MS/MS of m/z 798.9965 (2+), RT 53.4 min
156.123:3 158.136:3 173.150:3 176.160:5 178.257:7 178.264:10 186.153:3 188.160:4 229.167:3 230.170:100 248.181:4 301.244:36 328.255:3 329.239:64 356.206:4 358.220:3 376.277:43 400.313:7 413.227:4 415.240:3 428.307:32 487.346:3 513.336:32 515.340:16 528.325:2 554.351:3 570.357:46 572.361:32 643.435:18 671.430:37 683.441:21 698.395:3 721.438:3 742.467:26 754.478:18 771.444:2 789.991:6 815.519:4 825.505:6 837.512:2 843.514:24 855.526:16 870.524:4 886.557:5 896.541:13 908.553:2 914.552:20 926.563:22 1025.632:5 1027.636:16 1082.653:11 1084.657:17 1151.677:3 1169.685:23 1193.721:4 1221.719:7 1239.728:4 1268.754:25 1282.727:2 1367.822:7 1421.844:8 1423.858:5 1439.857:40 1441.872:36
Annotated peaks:
230.170  whole tag
329.239  b1
570.357  y3
376.277  y1
671.430  b5
301.244  a1
428.307  b2
513.336  y2
572.361  b4
742.467  b6
1268.754  y11
843.514  b7
1169.685  y10
926.563  y7
683.441  y4
914.552  b8
754.478  y5
643.435  a5
1084.657  b10
855.526  y6
1027.636  b9
515.340  b3
896.541  b8-H2O
1082.653  y9
1221.719  b11
400.313  a2
789.991  prec-H2O(2+)
825.505  b7-H2O
886.557  a8
1025.632  y8
1193.721  a11
815.519  a7
1151.677  y10-H2O
554.351  b4-H2O
487.346  a3
837.512  y6-H2O
908.553  y7-H2O
Rank 1: [TMT6plex]-VVSGVATALGHK[TMT6plex]
Probability: 0.99
Lower-ranked matches: none close
Modifications: a TMT 6/10/11-plex tag on the N-terminus and a TMT 6/10/11-plex tag on K12; Theoretical neutral mass: 1595.9765 Da; Mass error: +1.2 ppm; Cleavages seen: 11 of 11; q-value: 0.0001

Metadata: This one is from Cricetulus griseus. Digestion: trypsin. The spectra come from Orbitrap Fusion Lumos, and fragmentation was by HCD.